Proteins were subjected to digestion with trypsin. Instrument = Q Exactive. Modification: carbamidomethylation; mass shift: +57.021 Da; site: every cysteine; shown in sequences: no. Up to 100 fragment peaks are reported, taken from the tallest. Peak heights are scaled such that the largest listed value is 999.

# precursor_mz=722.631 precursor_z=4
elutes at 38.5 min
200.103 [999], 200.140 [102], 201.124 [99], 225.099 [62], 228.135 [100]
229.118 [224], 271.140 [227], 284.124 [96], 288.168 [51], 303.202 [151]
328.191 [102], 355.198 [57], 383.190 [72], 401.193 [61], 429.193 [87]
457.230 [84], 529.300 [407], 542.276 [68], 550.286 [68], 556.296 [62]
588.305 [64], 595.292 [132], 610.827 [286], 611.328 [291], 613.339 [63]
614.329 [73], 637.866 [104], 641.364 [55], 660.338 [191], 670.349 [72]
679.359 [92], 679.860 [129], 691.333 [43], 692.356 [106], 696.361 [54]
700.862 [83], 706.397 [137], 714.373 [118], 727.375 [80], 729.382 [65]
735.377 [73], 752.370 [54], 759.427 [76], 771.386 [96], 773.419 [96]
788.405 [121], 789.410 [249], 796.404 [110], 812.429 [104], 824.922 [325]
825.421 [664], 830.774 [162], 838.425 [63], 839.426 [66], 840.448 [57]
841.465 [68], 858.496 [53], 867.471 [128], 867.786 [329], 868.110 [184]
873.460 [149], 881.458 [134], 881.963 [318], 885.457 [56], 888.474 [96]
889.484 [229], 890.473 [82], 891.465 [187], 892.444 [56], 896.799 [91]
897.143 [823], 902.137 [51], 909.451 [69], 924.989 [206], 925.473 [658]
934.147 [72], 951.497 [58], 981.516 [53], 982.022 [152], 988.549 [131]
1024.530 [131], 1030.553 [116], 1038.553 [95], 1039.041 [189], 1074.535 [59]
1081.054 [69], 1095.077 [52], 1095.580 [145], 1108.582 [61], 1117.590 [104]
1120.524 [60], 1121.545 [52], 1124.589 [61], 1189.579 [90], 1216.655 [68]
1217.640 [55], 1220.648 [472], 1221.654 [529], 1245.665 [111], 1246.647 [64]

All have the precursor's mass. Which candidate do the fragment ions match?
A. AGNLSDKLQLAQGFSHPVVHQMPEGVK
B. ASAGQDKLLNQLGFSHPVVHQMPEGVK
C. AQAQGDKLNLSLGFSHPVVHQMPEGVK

Option C.

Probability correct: 99%
Peak identities: 200.10 b(2), 200.14 int. LN-CO, 201.12 int. LS, 225.10 int. SH, 228.14 int. LN, 271.14 b(3), 284.12 int. PEG, 303.20 y(3), 529.30 y(5), 550.29 y(15)+++, 610.83 y(11)++, 611.33 b(12)-H2O++, 660.34 y(6), 670.35 y(12)-H2O++, 679.36 y(12)++, 679.86 y(12)++ M+1, 692.36 int. PVVHQM, 788.41 y(7), 796.40 y(14)++, 812.43 b(8), 824.92 y(15)++, 825.42 b(16)-H2O++, 881.46 y(16)++, 896.80 y(25)+++, 909.45 b(9)-NH3, 924.99 y(17)++, 925.47 y(8), 981.52 y(18)++, 982.02 b(19)++, 1024.53 y(9), 1038.55 y(19)++, 1095.08 y(20)++, 1108.58 b(11)-H2O, 1216.66 y(22)++, 1220.65 y(11), 1221.65 b(12)-H2O